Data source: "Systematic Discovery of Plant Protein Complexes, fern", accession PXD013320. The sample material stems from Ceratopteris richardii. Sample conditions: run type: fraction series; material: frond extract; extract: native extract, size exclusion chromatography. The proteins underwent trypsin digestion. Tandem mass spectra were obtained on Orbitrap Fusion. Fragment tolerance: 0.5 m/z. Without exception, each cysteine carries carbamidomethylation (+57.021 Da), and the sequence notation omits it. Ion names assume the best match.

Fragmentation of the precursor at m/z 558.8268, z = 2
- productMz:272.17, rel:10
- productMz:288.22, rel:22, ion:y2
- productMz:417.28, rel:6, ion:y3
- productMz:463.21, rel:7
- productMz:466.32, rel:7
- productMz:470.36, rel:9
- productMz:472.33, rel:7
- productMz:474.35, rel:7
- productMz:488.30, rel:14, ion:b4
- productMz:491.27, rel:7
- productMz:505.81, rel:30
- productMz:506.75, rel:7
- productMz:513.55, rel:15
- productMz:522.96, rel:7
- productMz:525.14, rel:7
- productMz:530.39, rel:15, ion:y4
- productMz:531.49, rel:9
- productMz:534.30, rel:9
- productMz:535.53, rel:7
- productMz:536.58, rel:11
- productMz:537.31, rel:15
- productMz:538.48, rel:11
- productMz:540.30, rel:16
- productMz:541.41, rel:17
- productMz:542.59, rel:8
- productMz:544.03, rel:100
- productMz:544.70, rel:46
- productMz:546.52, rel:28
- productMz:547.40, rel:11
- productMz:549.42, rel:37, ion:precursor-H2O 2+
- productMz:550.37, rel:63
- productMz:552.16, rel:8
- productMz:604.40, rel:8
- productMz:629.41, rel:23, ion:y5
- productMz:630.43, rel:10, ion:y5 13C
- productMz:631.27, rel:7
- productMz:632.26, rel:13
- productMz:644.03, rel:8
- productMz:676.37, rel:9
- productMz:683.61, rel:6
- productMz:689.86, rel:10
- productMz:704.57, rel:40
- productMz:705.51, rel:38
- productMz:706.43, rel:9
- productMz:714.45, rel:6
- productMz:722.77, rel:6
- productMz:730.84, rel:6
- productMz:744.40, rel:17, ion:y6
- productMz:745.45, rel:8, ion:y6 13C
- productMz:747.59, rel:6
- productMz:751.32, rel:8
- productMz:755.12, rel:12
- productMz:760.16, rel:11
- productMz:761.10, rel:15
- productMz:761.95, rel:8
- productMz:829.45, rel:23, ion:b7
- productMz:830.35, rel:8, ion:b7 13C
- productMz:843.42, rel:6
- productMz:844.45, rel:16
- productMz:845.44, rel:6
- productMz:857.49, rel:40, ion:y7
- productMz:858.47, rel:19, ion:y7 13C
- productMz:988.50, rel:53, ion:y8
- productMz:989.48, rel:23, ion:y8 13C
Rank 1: KMLDVLELR
Confidence: 99%
Modifications: none | Molecular formula: C49H89N13O14S | Mass error: +1.6 ppm | Share of listed intensity explained: 30% | Cleavages seen: 7 of 8 | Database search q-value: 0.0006 | Protein's organism: Ceratopteris richardii | Observed mass: 1115.639 Da | Order taken from the database: L8-R9